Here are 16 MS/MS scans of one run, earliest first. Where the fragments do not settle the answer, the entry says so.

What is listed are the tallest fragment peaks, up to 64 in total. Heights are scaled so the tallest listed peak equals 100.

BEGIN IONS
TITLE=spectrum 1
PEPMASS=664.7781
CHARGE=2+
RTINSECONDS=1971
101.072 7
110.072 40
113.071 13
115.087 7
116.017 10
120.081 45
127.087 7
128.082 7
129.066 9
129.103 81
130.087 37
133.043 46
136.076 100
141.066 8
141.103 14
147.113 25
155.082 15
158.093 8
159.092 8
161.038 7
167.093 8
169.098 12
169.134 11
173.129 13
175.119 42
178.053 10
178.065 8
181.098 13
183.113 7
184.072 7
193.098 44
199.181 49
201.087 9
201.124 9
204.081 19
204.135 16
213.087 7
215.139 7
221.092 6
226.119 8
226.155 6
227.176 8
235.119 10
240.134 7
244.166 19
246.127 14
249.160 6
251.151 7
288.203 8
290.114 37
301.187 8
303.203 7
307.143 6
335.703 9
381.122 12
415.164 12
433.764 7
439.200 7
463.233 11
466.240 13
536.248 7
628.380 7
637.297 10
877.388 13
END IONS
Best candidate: unassigned

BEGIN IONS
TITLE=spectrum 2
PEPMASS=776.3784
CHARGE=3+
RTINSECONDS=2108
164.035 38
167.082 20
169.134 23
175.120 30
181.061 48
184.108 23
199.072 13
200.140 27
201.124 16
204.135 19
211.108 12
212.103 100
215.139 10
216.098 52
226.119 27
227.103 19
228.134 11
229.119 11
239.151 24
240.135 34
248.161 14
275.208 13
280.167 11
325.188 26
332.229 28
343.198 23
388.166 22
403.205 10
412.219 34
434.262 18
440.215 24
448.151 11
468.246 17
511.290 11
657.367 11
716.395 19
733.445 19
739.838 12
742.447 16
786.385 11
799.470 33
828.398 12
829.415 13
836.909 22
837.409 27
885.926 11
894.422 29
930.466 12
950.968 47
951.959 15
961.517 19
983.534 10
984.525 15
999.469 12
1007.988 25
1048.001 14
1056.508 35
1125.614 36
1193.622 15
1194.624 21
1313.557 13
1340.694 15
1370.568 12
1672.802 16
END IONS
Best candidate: SQPNLDTC(cam)AFHEQPELQKK(cam) - 0.30 / SQPNLDTC(cam)AFH(cam)EQPELQKK - 0.25 / SQPNLDTC(cam)AFHEQPELQK(cam)K - 0.05 / SQPNLDTC(cam)AFHE(cam)QPELQKK - 0.05
The fragments leave the site open.
Labelled peaks, assuming the first: 204.14 y1 | 332.23 y2 | 799.47 y6 | 1193.62 y9 | 1340.69 y10 | 786.39 y12(2+) | 1672.80 y13 | 836.91 y13(2+) | 894.42 y14(2+) | 950.97 y15(2+) | 1007.99 y16(2+) | 1056.51 y17(2+) | 216.10 b2 | 343.20 y5-NH3(2+) | 828.40 y13-NH3(2+) | 999.47 y16-NH3(2+) | 1048.00 y17-NH3(2+) | 199.07 b2-NH3 | 325.19 int PNL | 440.22 int PNLD | 448.15 int DTC(cam)A | 468.25 int QPEL | 837.41 y13(2+) M+1 | 1194.62 y9 M+1

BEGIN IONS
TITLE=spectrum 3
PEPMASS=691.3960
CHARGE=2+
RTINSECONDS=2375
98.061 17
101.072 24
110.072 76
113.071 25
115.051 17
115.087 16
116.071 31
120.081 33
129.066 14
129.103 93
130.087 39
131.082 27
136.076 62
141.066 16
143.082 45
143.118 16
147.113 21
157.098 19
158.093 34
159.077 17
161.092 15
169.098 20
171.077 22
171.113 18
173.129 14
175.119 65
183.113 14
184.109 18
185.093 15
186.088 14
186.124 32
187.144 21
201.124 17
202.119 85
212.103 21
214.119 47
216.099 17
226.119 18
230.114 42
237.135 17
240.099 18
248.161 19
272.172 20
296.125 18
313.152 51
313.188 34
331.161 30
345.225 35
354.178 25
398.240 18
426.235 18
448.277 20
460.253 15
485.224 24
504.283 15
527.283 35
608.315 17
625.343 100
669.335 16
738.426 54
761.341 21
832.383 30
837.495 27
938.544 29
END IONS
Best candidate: (cam)-TATITVLPQQPR - 0.85
PTMs: carbamidomethylation on the N-terminus | Cleavages seen: 9 of 11 | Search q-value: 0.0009 | Residues the ladder does not order: P8-Q10
Labelled peaks: 175.12 y1 | 272.17 y2 | 625.34 y5 | 738.43 y6 | 837.50 y7 | 938.54 y8 | 159.08 b1 | 230.11 b2 | 331.16 b3 | 158.09 y1-NH3 | 608.32 y5-NH3 | 212.10 b2-H2O | 313.15 b3-H2O | 426.24 b4-H2O | 527.28 b5-H2O | 131.08 a1 | 202.12 a2 | 354.18 int PQQ | 101.07 Q immonium

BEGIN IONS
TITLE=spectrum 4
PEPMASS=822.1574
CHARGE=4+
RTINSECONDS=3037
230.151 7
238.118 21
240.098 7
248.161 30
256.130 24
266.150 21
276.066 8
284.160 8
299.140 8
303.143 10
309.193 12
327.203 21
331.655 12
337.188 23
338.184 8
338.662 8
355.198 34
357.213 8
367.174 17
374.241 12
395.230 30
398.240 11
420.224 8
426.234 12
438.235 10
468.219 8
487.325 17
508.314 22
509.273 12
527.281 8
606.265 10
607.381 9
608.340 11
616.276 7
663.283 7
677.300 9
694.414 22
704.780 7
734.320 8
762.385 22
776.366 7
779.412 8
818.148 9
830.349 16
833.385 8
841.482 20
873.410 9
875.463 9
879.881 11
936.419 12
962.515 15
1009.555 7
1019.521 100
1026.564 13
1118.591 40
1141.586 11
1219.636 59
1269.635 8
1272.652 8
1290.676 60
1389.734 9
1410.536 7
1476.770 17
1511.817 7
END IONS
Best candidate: unknown

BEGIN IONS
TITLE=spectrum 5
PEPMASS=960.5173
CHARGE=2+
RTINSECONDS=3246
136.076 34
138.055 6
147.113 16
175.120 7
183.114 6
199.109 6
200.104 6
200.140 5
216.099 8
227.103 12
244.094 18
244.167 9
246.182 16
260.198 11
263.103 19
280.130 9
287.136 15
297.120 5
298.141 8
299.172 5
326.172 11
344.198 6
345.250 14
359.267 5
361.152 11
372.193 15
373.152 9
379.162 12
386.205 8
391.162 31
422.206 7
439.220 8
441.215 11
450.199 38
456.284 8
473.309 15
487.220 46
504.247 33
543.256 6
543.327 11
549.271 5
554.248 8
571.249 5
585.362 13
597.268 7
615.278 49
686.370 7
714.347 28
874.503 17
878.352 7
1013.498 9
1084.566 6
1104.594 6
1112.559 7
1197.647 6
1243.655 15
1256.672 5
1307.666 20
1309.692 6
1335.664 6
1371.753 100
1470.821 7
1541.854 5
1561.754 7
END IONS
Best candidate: YSQAVPAVTEGPIPEVLK with a sodium ion in place of a proton (+21.982 Da) (unlocalised) - 0.40
Labelled peaks: 147.11 y1 | 260.20 y2 | 359.27 y3 | 585.36 y5 | 1104.59 y10 | 1371.75 y13 | 1470.82 y14 | 1541.85 y15 | 379.16 b3 | 450.20 b4 | 549.27 b5 | 1335.66 b13 | 1561.75 b15 | 361.15 b3-H2O | 422.21 a4 | 1307.67 a13 | 287.14 int SQA | 299.17 int QAV | 326.17 int PEV | 386.21 int SQAV | 136.08 Y immonium

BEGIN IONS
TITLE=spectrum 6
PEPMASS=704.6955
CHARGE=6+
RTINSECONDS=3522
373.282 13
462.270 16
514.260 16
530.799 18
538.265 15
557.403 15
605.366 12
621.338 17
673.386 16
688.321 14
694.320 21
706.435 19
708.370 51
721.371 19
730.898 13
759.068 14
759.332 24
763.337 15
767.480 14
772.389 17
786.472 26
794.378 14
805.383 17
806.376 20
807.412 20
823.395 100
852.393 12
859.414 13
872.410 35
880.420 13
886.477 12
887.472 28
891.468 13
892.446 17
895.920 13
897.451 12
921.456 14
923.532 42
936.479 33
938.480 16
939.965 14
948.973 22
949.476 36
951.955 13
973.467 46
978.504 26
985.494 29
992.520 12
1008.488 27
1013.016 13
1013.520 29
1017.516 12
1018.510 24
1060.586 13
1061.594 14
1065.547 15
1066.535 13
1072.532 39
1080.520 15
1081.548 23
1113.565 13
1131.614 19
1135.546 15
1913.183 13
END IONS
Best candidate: LNSNTQGEMKFEVENLILHKDYSADTLAHHNDIALLK selected as M+1 - 0.50 / LN(deam)SNTQGEMKFEVENLILHKDYSADTLAHHNDIALLK - 0.10 / LNSNTQGEMKFEVEN(deam)LILHKDYSADTLAHHNDIALLK - 0.10 / LNSN(deam)TQGEMKFEVENLILHKDYSADTLAHHNDIALLK - 0.10
The extra dalton could be deamidation or an isotope peak.
Labelled peaks, assuming the first: 373.28 y3 | 557.40 y5 | 786.47 y7 | 923.53 y8 | 462.27 y8(2+) | 1060.59 y9 | 530.80 y9(2+) | 1131.61 y10 | 673.39 y12(2+) | 730.90 y13(2+) | 891.47 y16(2+) | 948.97 y17(2+) | 1013.02 y18(2+) | 1081.55 y19(2+) | 721.37 y19(3+) | 759.07 y20(3+) | 921.46 b24(3+) | 939.97 y17-H2O(2+) | 852.39 b15-H2O(2+) | 949.48 y17(2+) M+1 | 1013.52 y18(2+) M+1 | 1061.59 y9 M+1

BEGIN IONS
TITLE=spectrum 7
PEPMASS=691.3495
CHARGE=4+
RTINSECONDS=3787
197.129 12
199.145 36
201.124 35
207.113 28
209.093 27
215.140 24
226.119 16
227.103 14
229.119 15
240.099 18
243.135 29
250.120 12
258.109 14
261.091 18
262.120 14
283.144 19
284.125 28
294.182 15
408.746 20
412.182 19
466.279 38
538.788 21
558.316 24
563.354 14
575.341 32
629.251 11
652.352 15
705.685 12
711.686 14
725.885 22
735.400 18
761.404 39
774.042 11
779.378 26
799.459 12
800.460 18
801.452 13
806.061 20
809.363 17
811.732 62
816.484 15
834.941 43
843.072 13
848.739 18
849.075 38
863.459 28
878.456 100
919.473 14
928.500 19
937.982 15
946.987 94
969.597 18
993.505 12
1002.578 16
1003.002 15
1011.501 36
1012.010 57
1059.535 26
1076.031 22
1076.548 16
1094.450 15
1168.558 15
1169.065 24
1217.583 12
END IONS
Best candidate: VVEPGEQEHSFAFNIMEIQPFRR selected as M+2 - 0.80 / VVEPGEQ(deam)EHSFAFNIMEIQPFRR selected as M+1 - 0.15
The extra dalton could be deamidation or an isotope peak.
Labelled peaks, assuming the first: 575.34 y4 | 816.48 y6 | 408.75 y6(2+) | 538.79 y8(2+) | 652.35 y10(2+) | 725.89 y11(2+) | 761.40 y12(2+) | 834.94 y13(2+) | 878.46 y14(2+) | 946.99 y15(2+) | 1011.50 y16(2+) | 1168.56 y19(2+) | 779.38 y19(3+) | 811.73 y20(3+) | 199.15 b2 | 558.32 y4-NH3 | 799.46 y6-NH3 | 928.50 y7-NH3 | 1059.54 y8-NH3 | 937.98 y15-H2O(2+) | 1003.00 y16-NH3(2+) | 201.12 int VE-CO | 209.09 int EP-H2O | 215.14 int EI-CO | 226.12 int QP | 227.10 int EP | 229.12 int VE | 240.10 int EQ-H2O | 243.14 int EI | 258.11 int EQ | 261.09 int ME | 262.12 int FN | 284.13 int EPG | 412.18 int PGEQ | 800.46 y6-NH3 M+1 | 1012.01 y16(2+) M+1 | 1169.07 y19(2+) M+1

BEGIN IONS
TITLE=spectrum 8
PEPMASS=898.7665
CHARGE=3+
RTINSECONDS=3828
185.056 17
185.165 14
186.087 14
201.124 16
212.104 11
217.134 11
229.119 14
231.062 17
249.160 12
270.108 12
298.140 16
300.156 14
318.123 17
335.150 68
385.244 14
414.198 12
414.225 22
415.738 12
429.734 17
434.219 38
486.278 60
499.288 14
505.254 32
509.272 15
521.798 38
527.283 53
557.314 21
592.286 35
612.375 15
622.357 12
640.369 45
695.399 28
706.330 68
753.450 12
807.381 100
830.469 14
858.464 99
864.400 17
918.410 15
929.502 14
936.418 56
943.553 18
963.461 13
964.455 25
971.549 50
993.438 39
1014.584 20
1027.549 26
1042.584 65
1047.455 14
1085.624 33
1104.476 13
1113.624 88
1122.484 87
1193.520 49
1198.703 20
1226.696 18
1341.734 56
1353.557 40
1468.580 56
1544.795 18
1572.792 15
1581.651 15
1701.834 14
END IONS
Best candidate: AWRPALYLAALDC(cam)AE(cam)ETNSAVC(cam)R - 0.60 / AWRPALYLAALDC(cam)AEE(cam)TNSAVC(cam)R - 0.15
The fragments leave the site open.
Labelled peaks, assuming the first: 335.15 y2 | 434.22 y3 | 505.25 y4 | 592.29 y5 | 706.33 y6 | 807.38 y7 | 936.42 y8 | 1122.48 y9 | 1193.52 y10 | 1353.56 y11 | 1468.58 y12 | 1581.65 y13 | 414.23 b3 | 695.40 b6 | 858.46 b7 | 429.73 b7(2+) | 971.55 b8 | 486.28 b8(2+) | 1042.58 b9 | 521.80 b9(2+) | 1113.62 b10 | 557.31 b10(2+) | 1226.70 b11 | 1341.73 b12 | 1572.79 b14 | 318.12 y2-NH3 | 918.41 y8-H2O | 1104.48 y9-H2O | 830.47 a7 | 943.55 a8 | 1014.58 a9 | 1085.62 a10 | 1198.70 a11 | 201.12 int LD-CO | 229.12 int LD | 300.16 int ALD

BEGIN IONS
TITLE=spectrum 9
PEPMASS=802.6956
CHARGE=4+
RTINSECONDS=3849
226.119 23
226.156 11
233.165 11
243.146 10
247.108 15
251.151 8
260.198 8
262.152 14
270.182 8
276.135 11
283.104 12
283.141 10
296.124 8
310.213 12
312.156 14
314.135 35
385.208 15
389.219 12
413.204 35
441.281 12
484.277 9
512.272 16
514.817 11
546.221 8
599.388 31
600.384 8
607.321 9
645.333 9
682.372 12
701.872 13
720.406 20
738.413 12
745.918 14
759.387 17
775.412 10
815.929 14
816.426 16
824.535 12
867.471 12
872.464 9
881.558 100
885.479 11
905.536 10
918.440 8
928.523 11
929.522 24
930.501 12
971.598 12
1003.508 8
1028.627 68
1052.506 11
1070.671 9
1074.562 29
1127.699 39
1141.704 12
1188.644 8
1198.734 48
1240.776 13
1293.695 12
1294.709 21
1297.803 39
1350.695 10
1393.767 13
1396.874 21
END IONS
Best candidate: EGNKPVLFQGNTNPTDVVVAVFPK(cam)PLITR - 0.40
Labelled peaks: 599.39 y5 | 881.56 y7 | 441.28 y7(2+) | 1028.63 y8 | 514.82 y8(2+) | 1127.70 y9 | 1198.73 y10 | 1297.80 y11 | 1396.87 y12 | 738.41 b7 | 885.48 b8 | 283.10 b3-H2O | 607.32 b6-H2O | 720.41 b7-H2O | 867.47 b8-H2O | 226.16 int KP | 243.15 int NK | 270.18 int VVA | 276.14 int FQ | 296.12 int PTD-H2O | 310.21 int PVL | 314.14 int PTD | 389.22 int LFQ | 413.20 int PTDV | 512.27 int PTDVV

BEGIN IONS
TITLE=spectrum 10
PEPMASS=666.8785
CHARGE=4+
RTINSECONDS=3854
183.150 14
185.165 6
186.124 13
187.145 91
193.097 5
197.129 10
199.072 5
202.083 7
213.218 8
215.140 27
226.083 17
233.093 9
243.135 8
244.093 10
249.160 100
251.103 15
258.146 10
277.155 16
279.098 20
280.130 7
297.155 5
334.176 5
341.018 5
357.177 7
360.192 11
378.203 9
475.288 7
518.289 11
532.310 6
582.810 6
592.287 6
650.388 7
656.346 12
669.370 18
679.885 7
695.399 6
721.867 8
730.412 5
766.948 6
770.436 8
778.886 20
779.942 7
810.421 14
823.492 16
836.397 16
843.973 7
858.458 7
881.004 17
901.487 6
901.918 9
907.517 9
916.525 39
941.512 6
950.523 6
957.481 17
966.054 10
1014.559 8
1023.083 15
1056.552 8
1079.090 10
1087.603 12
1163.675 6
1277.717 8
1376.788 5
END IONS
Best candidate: YLTLENVADLVRPSPLTLH(cam)TVQK - 0.70
Labelled peaks: 475.29 y4 | 669.37 y5 | 1277.72 y11 | 766.95 y13(2+) | 823.49 y14(2+) | 881.00 y15(2+) | 916.53 y16(2+) | 966.05 y17(2+) | 1023.08 y18(2+) | 1087.60 y19(2+) | 277.16 b2 | 378.20 b3 | 258.15 y2-NH3 | 907.52 y16-H2O(2+) | 1014.56 y18-NH3(2+) | 1079.09 y19-NH3(2+) | 360.19 b3-H2O | 249.16 a2 | 357.18 int LEN

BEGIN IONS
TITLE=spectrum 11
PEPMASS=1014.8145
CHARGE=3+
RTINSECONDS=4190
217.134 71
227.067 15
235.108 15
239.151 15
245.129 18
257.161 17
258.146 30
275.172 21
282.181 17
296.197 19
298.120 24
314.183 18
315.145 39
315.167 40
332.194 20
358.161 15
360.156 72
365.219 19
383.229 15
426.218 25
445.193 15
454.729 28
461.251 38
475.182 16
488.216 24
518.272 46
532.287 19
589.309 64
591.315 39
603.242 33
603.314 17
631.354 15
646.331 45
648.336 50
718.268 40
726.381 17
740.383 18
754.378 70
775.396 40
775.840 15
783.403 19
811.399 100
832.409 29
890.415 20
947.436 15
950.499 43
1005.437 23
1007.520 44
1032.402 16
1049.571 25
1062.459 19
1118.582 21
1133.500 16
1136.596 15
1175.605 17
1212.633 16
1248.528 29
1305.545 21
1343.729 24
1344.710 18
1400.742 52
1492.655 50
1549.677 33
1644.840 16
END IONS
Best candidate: unknown

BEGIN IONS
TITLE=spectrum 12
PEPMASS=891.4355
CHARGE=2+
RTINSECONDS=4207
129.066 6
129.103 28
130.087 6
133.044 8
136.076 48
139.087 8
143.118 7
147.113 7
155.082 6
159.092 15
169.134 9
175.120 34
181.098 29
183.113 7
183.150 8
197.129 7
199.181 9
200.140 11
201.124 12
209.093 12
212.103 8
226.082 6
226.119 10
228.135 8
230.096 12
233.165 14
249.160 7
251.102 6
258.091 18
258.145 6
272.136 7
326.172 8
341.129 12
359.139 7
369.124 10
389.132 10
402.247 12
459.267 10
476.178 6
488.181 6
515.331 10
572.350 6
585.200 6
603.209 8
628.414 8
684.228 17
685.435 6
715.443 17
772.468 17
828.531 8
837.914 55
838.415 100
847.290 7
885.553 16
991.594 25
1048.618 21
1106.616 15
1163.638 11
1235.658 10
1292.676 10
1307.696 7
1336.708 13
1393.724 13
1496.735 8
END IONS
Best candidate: (cam)-MPC(cam)TEDYLSLILNR - 0.60 / MPC(cam)TE(cam)DYLSLILNR - 0.05
The fragments leave the site open.
Labelled peaks, assuming the first: 175.12 y1 | 402.25 y3 | 515.33 y4 | 628.41 y5 | 715.44 y6 | 828.53 y7 | 991.59 y8 | 1106.62 y9 | 1235.66 y10 | 1336.71 y11 | 1496.74 y12 | 272.14 y2-NH3 | 341.13 int PC(cam)T-H2O | 359.14 int PC(cam)T | 488.18 int PC(cam)TE | 603.21 int PC(cam)TED | 133.04 C(cam) immonium | 136.08 Y immonium

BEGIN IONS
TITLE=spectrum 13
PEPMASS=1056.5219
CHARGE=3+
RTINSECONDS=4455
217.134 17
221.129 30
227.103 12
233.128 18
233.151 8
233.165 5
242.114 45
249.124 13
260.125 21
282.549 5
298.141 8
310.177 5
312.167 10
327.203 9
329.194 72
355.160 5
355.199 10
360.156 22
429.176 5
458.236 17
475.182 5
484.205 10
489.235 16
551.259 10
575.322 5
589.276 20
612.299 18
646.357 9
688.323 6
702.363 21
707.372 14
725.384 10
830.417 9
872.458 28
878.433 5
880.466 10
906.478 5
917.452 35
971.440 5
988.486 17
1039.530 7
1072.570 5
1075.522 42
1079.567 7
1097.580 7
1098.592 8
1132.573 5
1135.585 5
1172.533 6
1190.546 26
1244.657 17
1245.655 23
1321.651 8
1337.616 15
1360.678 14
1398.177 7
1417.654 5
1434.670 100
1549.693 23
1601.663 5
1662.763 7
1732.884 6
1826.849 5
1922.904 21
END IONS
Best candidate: TASLPEAGEKLFPYLDPFDSASQLMEPGR selected as M+1 - 0.99
PTMs: none | Cleavages seen: 16 of 28 | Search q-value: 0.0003 | Residues the ladder does not order: T1-S3, L4-L11, P13-Y14, P27-R29
Labelled peaks: 329.19 y3 | 458.24 y4 | 589.28 y5 | 702.36 y6 | 830.42 y7 | 917.45 y8 | 988.49 y9 | 1075.52 y10 | 1190.55 y11 | 1337.62 y12 | 1434.67 y13 | 1549.69 y14 | 1662.76 y15 | 1922.90 y17 | 260.13 b3 | 1097.58 b11 | 1244.66 b12 | 1732.88 b16 | 312.17 y3-NH3 | 1172.53 y11-H2O | 1417.65 y13-NH3 | 242.11 b3-H2O | 355.20 b4-H2O | 1079.57 b11-H2O | 906.48 b17-H2O(2+) | 227.10 int PE | 298.14 int PEA | 355.16 int PEAG | 360.16 int DPF | 475.18 int DPFD | 484.21 int PEAGE | 489.24 int PYLD | 612.30 int PEAGEK | 1098.59 b11 M+1 | 1245.66 b12 M+1

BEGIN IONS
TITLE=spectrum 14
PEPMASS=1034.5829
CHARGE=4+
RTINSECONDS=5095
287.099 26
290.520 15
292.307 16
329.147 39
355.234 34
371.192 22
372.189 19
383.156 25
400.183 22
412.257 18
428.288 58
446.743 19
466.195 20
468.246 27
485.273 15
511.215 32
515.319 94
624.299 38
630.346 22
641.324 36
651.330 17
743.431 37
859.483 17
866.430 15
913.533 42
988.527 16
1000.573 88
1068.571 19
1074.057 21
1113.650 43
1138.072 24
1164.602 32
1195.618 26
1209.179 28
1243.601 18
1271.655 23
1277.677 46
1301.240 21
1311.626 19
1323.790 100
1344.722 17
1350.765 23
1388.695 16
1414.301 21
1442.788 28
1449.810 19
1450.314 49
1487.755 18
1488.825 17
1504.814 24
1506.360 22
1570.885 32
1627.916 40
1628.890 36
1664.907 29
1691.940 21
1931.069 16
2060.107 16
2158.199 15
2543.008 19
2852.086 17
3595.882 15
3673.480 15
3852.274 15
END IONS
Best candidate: LQLN(deam)GNLQLELAQVLAQERPKLPEDPLLSGLLDSPALK - 0.30 / LQLNGN(deam)LQLELAQVLAQERPKLPEDPLLSGLLDSPALK - 0.05
The fragments leave the site open.
Labelled peaks, assuming the first: 428.29 y4 | 515.32 y5 | 630.35 y6 | 743.43 y7 | 913.53 y9 | 1000.57 y10 | 1113.65 y11 | 1323.79 y13 | 1664.91 y16 | 1414.30 y26(2+) | 1449.81 y27(2+) | 1506.36 y28(2+) | 1570.89 y29(2+) | 355.23 b3 | 641.32 b6 | 624.30 b6-NH3 | 287.10 int N(deam)GN | 329.15 int AQE | 371.19 int QLE | 400.18 int LN(deam)GN | 412.26 int LAQV | 1450.31 y27(2+) M+1

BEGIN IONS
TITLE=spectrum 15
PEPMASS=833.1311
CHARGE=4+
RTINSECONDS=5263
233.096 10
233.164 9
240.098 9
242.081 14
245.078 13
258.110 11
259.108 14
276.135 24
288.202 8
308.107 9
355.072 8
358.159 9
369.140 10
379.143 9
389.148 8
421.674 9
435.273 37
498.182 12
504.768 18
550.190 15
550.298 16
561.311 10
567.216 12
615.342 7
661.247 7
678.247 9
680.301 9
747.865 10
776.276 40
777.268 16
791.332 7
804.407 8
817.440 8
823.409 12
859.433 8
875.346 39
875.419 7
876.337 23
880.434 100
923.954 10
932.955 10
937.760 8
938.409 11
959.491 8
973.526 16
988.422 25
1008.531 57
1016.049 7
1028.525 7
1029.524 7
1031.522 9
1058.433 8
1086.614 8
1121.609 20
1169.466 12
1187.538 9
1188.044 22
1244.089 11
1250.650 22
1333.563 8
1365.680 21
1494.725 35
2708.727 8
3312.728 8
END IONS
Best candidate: FQQDDAHIFC(cam)AMEQIEDEIKGC(cam)LDFLR selected as M+1 - 0.85
PTMs: carbamidomethylation on C10 and carbamidomethylation on C22 | Cleavages seen: 17 of 26 | Residues the ladder does not order: F1-Q2, Q3-A6, F9-A11, E13-Q14, C22-L23, L26-R27
Labelled peaks: 288.20 y2 | 435.27 y3 | 550.30 y4 | 823.41 y6 | 880.43 y7 | 1008.53 y8 | 504.77 y8(2+) | 1121.61 y9 | 561.31 y9(2+) | 1250.65 y10 | 1365.68 y11 | 1494.73 y12 | 747.87 y12(2+) | 804.41 y13(2+) | 932.96 y15(2+) | 1187.54 y19(2+) | 1244.09 y20(2+) | 875.42 y21(3+) | 276.14 b2 | 421.67 b7(2+) | 1333.56 b11 | 859.43 y14-H2O(2+) | 923.95 y15-H2O(2+) | 259.11 b2-NH3 | 938.41 b8-NH3 | 240.10 int EQ-H2O | 245.08 int ED | 258.11 int EQ | 308.11 int FC(cam) | 358.16 int IED | 379.14 int FC(cam)A | 389.15 int MEQ | 1188.04 y19(2+) M+1

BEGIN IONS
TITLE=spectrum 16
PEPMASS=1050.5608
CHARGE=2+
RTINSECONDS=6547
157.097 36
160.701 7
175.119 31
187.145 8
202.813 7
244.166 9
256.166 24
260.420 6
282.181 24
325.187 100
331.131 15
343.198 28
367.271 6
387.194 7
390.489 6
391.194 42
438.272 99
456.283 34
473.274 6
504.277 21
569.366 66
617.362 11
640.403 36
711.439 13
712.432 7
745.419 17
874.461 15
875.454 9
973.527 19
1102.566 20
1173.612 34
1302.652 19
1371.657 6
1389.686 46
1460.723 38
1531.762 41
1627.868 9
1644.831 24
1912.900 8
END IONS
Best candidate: (carb)-IVSLLAASEAEVEQLLSER - 0.90
PTMs: carbamylation on the N-terminus | Cleavages seen: 17 of 18 | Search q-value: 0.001 | Residues the ladder does not order: S17-E18
Labelled peaks: 175.12 y1 | 391.19 y3 | 504.28 y4 | 617.36 y5 | 745.42 y6 | 874.46 y7 | 973.53 y8 | 1102.57 y9 | 1173.61 y10 | 1302.65 y11 | 1389.69 y12 | 1460.72 y13 | 1531.76 y14 | 1644.83 y15 | 157.10 b1 | 256.17 b2 | 343.20 b3 | 456.28 b4 | 569.37 b5 | 640.40 b6 | 711.44 b7 | 325.19 b3-H2O | 438.27 b4-H2O

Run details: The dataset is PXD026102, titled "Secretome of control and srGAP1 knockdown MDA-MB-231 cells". Sample origin: Homo sapiens. Experimental condition: strain: MDA-MB-231; material: conditioned medium (secretome); health: breast cancer; time: 48 h conditioning. The enzyme used for digestion was trypsin. Instrument of acquisition: Q Exactive HF.